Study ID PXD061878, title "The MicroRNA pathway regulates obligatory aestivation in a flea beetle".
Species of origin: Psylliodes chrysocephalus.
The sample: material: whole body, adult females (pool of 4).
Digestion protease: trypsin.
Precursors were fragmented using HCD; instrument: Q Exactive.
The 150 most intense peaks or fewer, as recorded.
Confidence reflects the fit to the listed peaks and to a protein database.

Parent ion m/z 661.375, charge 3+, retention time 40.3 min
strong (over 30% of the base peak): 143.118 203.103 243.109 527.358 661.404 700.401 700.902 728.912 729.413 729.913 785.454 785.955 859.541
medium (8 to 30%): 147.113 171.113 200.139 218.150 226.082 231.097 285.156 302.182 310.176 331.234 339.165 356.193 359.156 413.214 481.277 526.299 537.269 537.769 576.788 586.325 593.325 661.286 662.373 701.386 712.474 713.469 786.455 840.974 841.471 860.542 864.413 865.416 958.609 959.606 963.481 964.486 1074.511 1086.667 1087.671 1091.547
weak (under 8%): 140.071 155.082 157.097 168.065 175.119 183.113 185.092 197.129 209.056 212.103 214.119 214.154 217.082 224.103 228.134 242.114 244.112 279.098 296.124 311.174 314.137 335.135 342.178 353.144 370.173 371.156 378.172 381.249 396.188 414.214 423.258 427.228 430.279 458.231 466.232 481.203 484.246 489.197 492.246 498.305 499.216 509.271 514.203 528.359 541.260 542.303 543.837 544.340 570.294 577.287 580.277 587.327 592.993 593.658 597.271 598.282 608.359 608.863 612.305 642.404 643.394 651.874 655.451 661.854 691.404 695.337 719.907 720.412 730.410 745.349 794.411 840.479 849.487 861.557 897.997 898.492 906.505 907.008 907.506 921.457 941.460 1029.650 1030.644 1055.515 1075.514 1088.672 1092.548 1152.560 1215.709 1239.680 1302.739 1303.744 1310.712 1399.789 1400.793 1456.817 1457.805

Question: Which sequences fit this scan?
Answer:
* AVNQLGPSEGAVFGKPVLAK | 99%

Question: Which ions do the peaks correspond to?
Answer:
143.12 a2
147.11 y1
155.08 int GP
157.10 int PS-CO
171.11 b2
185.09 int PS
197.13 int PV
200.14 y2-H2O
214.12 int VN
217.08 int SE
218.15 y2
224.10 int GPS-H2O
228.13 int GAV
242.11 int GPS
243.11 int NQ
244.11 int NQ iso1
285.16 b3
296.12 int PSE-H2O
314.14 int PSE
331.23 y3
342.18 int VNQ
356.19 int NQL
371.16 int GPSE
381.25 int PVLA
396.19 b4-NH3
413.21 b4
414.21 b4 iso1
498.31 a5
509.27 b5-NH3
526.30 b5
527.36 y5
528.36 y5 iso1
541.26 int PSEGAV
543.84 y11++
544.34 y11++ iso1
608.36 y12++
608.86 y12++ iso1
651.87 y13++
655.45 y6
700.40 y14++
700.90 y14++ iso1
712.47 y7
719.91 y15-H2O++
720.41 y15-H2O++ iso1
728.91 y15++
729.41 y15++ iso1
729.91 y15++ iso2
730.41 y15++ iso3
785.45 y16++
785.96 y16++ iso1
786.46 y16++ iso2
840.48 y17-H2O++
840.97 y17-NH3++
841.47 y17-NH3++ iso1
849.49 y17++
859.54 y8
860.54 y8 iso1
898.00 y18-NH3++
898.49 y18-NH3++ iso1
906.51 y18++
907.01 y18++ iso1
907.51 y18++ iso2
958.61 y9
959.61 y9 iso1
1029.65 y10
1086.67 y11
1087.67 y11 iso1
1088.67 y11 iso2
1215.71 y12
1302.74 y13
1303.74 y13 iso1
1399.79 y14
1400.79 y14 iso1
1456.82 y15
Likely co-fragmented peptide: TEQVYDYLYK, 2+, precursor 661.32. Ions: b2 231.10, y2 310.18, b3 359.16, y3 423.26, y4 586.33, y6 864.41, y7 963.48, y8 1091.55